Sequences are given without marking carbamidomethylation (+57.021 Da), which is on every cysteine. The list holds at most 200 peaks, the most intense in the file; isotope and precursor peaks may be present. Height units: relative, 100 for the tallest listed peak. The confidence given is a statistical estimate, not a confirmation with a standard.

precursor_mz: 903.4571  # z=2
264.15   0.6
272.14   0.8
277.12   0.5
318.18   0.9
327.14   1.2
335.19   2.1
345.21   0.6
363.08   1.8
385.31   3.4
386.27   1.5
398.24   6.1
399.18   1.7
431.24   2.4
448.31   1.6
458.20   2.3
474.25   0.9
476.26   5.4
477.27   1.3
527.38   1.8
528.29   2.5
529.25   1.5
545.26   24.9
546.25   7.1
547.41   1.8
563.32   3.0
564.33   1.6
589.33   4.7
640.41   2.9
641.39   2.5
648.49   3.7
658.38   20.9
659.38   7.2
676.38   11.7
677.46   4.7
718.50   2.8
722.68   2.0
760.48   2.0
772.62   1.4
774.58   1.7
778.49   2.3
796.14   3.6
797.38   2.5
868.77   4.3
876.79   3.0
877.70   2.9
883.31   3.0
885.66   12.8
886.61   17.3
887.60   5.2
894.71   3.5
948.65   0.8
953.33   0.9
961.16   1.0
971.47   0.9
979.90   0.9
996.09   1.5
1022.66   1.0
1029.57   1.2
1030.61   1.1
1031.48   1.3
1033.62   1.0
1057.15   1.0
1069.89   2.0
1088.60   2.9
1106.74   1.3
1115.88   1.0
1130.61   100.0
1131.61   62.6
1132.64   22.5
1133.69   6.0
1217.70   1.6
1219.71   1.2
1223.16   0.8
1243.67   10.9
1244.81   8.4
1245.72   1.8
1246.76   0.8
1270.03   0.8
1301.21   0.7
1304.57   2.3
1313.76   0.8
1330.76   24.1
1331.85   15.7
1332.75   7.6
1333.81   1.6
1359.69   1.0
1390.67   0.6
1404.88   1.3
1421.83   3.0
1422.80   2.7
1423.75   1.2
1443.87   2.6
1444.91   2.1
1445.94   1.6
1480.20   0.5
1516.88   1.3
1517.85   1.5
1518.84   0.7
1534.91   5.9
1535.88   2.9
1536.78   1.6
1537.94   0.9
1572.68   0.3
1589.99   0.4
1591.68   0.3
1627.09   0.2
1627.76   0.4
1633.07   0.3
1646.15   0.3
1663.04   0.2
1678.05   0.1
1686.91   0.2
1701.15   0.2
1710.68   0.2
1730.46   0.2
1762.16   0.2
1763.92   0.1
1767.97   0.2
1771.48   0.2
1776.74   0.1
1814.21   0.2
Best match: SGAFISLPEGEEGFLPR
Confidence: 99%
Chemical formula: C82H124N20O26; Intensity explained: 68%; Cleavages seen: 9 of 16; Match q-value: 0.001; Residues whose order the peaks leave open: S1-A3, P8-E11, G13-F14, P16-R17
Peak annotations: 335.19 [a4+] | 385.31 [y3+] | 458.20 [b5-H2O+] | 476.26 [b5+] | 477.27 [b5+ 13C] | 545.26 [b6-H2O+] | 563.32 [b6+] | 589.33 [y5+] | 648.49 [a7+] | 658.38 [b7-H2O+] | 676.38 [b7+] | 677.46 [b7+ 13C] | 718.50 [y6+] | 796.14 [y14++] | 886.61 [y8-H2O+] | 887.60 [y8-H2O+ 13C] | 894.71 [parent-H2O++] | 1088.60 [b11+] | 1130.61 [y10+] | 1131.61 [y10+ 13C] | 1243.67 [y11+] | 1244.81 [y11+ 13C] | 1330.76 [y12+] | 1331.85 [y12+ 13C] | 1421.83 [b14+] | 1422.80 [b14+ 13C] | 1443.87 [y13+] | 1444.91 [y13+ 13C] | 1534.91 [b15+] | 1535.88 [b15+ 13C]

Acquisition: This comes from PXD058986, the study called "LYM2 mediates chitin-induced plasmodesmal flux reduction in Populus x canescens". The sample analysed here came from Populus tremula x Populus alba. Recorded for this sample: strain: INRA 717-1B4; material: leaf; extract: chitin bead affinity pull-down, SDS-PAGE gel slice in-gel tryptic digest. Digestion of the proteins employed trypsin. The instrument was LTQ Orbitrap Velos. Fragment m/z values are accurate only to about 0.5.